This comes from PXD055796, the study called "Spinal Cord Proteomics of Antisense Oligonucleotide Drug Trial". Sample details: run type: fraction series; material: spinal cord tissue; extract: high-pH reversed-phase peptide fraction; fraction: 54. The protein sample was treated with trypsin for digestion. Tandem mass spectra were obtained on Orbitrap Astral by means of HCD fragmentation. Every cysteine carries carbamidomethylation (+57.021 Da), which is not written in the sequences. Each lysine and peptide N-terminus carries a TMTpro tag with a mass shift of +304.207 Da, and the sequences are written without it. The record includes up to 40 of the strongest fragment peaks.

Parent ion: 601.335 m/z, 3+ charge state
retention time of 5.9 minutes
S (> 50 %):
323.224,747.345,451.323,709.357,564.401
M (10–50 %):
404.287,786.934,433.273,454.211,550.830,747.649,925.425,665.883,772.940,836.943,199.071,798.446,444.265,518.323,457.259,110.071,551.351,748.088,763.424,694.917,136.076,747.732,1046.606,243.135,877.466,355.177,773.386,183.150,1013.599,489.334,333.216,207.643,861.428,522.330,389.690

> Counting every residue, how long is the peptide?
The peptide is 10 residues long.

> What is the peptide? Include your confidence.
- QM(+15.99)ESELEALK, 95%

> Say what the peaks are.
* 433.273 = b1
* 451.323 = y1
* 564.401 = y2
* 709.357 = b3
* 861.428 = b5-CH4SO
* 925.425 = b5

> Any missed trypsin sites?
No, none.